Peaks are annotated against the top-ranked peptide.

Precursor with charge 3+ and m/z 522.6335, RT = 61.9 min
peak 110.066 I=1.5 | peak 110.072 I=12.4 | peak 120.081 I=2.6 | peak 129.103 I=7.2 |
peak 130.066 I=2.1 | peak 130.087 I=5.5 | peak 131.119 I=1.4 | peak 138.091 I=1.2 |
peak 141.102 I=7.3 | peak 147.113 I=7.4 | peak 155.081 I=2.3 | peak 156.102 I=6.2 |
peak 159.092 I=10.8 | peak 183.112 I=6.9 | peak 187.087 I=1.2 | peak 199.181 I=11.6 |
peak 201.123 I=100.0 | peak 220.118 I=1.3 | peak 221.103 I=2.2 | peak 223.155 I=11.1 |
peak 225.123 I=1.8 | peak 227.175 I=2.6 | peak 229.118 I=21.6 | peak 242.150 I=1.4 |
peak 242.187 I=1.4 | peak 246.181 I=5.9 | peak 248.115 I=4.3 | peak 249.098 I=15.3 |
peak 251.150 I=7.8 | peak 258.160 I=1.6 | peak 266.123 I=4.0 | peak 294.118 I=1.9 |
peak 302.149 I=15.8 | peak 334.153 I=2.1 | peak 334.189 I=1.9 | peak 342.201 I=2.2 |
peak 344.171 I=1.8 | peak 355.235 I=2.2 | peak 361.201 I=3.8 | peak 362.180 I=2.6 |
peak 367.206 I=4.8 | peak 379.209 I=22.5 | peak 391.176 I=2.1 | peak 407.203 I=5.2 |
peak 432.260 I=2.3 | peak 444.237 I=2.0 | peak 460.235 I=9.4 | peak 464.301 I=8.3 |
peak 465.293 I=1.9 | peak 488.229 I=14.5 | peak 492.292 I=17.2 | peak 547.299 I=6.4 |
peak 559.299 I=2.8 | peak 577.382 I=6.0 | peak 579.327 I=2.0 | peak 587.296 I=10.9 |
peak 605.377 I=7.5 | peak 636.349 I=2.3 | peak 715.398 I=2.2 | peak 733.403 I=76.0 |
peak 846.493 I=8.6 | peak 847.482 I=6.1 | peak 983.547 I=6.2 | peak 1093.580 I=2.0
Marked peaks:
147.113: y1
246.181: y2
432.260: y3
579.327: y4
636.349: y5
733.403: y6
367.206: y6++
846.493: y7
983.547: y8
229.118: b2
342.201: b3
129.103: y1-H2O
130.087: y1-NH3
559.299: b10-NH3++
201.123: a2
155.081: internal PG
199.181: internal LI-CO
223.155: internal HI-CO
227.175: internal LI
242.150: internal IQ
251.150: internal HI
266.123: internal QH
302.149: internal PGF
334.153: internal FW
355.235: internal IIQ
379.209: internal IQH
391.176: internal GFW
488.229: internal PGFW
492.292: internal IIQH
587.296: internal PGFWV
110.072: H immonium
120.081: F immonium
159.092: W immonium
Top hit: DLIIQHIPGFWVK
Confidence: 99%
Modifications: none
Formula: C77H116N18O17
Theoretical neutral mass: 1564.8766 Da
Mass error: +1.3 ppm
Matched intensity: 77%
Bonds covered: 10 of 12
Protein match: Testis-specific Y-encoded-like protein 2 (TSPYL2, Q9H2G4)
Location: 256-268
Taxon: Homo sapiens
Precursor neutral mass: 1564.879 Da
Residues whose order the peaks leave open: D1-L2, I4-Q5

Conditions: This one is from Homo sapiens. Recorded for this sample: strain: HEK293T; material: cells; treatment: paclitaxel (mitotic arrest); time: mitosis; medium: DMEM with 10% fetal bovine serum; extract: anti-FLAG immunoprecipitation, in-gel digest. For digestion, trypsin was used. Acquisition details: instrument Q Exactive HF, fragmentation HCD.